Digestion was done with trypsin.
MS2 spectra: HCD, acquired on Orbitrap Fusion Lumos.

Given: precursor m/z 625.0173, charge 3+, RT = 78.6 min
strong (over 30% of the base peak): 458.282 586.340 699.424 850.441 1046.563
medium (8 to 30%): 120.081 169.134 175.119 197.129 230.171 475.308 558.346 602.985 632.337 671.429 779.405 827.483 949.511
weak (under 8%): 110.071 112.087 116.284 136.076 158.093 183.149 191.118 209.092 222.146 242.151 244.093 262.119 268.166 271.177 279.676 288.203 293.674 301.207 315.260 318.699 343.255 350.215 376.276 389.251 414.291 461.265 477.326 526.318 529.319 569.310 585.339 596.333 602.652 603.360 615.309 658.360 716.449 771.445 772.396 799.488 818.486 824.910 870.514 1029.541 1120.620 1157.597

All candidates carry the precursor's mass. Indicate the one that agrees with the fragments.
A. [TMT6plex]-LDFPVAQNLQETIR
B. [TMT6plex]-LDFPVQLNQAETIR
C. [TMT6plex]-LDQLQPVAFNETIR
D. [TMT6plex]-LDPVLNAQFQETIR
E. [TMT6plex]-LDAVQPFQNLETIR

C
The number of matched b and y ions is 6 for A, 6 for B, 13 for C, 5 for D and 6 for E.

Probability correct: 99%
Interpreted peaks: y1 175.119, y2 288.203, y3 389.251, y5 632.337, y6 779.405, y7 850.441, y8 949.511, y9 1046.563, b1 343.255, b2 458.282, b3 586.340, b4 699.424, b5 827.483, y1-NH3 158.093, y2-NH3 271.177, y5-NH3 615.309, y9-NH3 1029.541, y10-NH3 1157.597, b3-NH3 569.310, a1 315.260, a3 558.346, a4 671.429, a5 799.488, int PV-CO 169.134, int PV 197.129, int QL 242.151, int DQ 244.093, int FN 262.119, int PVA 268.166, imm(R-NH3) 112.087, imm(F) 120.081, cleaved tag 230.171